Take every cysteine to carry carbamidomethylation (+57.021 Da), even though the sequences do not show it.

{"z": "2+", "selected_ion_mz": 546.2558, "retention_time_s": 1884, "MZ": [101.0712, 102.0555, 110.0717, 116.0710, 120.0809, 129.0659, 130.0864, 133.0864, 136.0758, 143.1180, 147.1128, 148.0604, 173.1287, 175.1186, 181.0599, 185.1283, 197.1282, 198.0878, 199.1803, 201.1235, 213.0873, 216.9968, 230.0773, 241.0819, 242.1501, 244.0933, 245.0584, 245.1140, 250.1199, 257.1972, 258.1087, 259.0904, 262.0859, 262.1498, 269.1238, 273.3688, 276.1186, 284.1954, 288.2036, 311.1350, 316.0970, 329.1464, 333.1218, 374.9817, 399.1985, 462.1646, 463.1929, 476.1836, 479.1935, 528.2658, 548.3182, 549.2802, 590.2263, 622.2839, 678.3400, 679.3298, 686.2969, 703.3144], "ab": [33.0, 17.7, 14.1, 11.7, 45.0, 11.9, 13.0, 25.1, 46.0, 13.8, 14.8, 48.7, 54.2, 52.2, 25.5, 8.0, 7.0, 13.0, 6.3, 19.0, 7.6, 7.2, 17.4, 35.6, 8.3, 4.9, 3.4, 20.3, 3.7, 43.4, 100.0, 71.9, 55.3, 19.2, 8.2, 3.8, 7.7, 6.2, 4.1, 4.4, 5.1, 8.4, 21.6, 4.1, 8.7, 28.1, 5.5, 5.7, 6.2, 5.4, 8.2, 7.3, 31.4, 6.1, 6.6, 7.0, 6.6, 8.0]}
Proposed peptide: NM(ox)AEQIIQE
Match probability: 0.99
Competing matches: -
Modified residues: oxidation on M2
Molecular formula: C44H74N12O18S
Calculated mass: 1090.4965 Da
Mass error: +0.5 ppm
Cleavages seen: 7 of 8
Protein match: Transketolase (Tkt, P40142)
Taxon: Mus musculus
Measured neutral mass: 1090.497 Da
Order not shown by the fragments: N1-M2
Peaks accounted for:
ion	m/z
y1	148.0604
y2	276.1186
b2	262.0859
b3	333.1218
b4	462.1646
b5	590.2263
b6	703.3144
y2-18	258.1087
y2-17	259.0904
b2-64	198.0878
b2-17	245.0584
b3-64	269.1238
b3-17	316.0970
internal-AEQ-18	311.1350
internal-AEQ	329.1464
internal-M(ox)AEQ	476.1836
imm. Q	101.0712
imm. E	102.0555

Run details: The sample is from Mus musculus. The proteins had been digested by trypsin. Instrument = Q Exactive HF.